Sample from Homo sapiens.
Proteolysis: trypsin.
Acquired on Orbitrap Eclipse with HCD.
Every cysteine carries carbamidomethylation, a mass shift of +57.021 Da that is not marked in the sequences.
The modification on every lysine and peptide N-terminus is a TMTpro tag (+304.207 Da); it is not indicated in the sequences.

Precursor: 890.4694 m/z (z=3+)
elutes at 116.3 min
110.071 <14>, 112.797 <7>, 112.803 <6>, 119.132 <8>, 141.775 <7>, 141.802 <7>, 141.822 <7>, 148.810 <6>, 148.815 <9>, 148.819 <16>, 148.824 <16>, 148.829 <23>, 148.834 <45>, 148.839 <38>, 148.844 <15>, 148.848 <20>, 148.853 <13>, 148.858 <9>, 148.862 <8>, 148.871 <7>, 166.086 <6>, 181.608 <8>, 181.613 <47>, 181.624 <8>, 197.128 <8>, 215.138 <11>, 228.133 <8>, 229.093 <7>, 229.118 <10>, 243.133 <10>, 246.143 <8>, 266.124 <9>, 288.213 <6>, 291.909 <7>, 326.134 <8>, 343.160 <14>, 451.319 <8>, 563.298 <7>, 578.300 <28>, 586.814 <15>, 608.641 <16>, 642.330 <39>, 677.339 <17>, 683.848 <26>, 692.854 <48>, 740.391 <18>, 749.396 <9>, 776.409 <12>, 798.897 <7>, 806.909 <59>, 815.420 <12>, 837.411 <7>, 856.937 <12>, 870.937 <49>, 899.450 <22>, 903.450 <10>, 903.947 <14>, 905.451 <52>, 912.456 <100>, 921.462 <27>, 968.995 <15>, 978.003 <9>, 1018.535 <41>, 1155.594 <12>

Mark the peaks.
b13-H2O++ = 912.456, b11++ = 806.909, b5 = 905.451, b12++ = 870.937, b9++ = 692.854, b6 = 1018.535, b8++ = 642.330, b7++ = 578.300, b13++ = 921.462, b9-H2O++ = 683.848, b10-H2O++ = 740.391, b3 = 677.339, b14-H2O++ = 968.995, H immonium = 110.071, y3-NH3 = 343.160, b7 = 1155.594, b4 = 776.409, internal-TL = 215.138, y2-NH3 = 229.118, internal-EI = 243.133, b14++ = 978.003, internal-HQ = 266.124, b10++ = 749.396, internal-TL-H2O = 197.128, y2 = 246.143, y2-H2O = 228.133, b2 = 563.298, internal-NN = 229.093

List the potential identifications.
EENVEIHQTLDQTLLELNNL, 99%